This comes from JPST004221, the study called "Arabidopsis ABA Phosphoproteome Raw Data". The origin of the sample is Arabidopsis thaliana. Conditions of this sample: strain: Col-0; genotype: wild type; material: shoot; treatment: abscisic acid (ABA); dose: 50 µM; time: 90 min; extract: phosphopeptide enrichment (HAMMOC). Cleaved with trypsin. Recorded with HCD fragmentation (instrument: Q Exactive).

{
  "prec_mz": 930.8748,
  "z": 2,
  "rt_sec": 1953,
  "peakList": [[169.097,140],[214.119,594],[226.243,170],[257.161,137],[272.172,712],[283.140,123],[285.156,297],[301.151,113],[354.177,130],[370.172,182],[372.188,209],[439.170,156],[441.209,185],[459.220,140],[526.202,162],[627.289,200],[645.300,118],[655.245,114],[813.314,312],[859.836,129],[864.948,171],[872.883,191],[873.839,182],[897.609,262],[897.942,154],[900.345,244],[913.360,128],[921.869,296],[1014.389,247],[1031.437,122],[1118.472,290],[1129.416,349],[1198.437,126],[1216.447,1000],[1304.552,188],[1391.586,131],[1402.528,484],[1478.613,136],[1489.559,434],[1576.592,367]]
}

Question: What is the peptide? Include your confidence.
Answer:
1. AAAASSWSDNSGTESS[Phospho]PR, probability 98%

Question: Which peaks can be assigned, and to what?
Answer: 272.172 = y2+, 439.170 = y3+, 526.202 = y4+, 655.245 = y5+, 813.314 = y7+, 900.345 = y8+, 1014.389 = y9+, 1129.416 = y10+, 1216.447 = y11+, 1402.528 = y12+, 1489.559 = y13+, 1576.592 = y14+, 859.836 = y16++, 214.119 = b3+, 285.156 = b4+, 372.188 = b5+, 459.220 = b6+, 645.300 = b7+, 1031.437 = y10-H3PO4+, 1118.472 = y11-H3PO4+, 1198.437 = y11-H2O+, 1304.552 = y12-H3PO4+, 1391.586 = y13-H3PO4+, 1478.613 = y14-H3PO4+, 354.177 = b5-H2O+, 441.209 = b6-H2O+, 627.289 = b7-H2O+, 257.161 = a4+, 921.869 = prec-H2O++, 301.151 = internal AAAS

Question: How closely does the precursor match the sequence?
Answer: Theoretical m/z = 930.8734, thus error = +1.5 ppm.

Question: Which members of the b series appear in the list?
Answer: b3, b4, b5, b6 and b7.

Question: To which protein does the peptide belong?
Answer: Dynamin-2B (DRP2B, Q9LQ55), residues 829 to 846 (other genes whose proteins hold it: 2).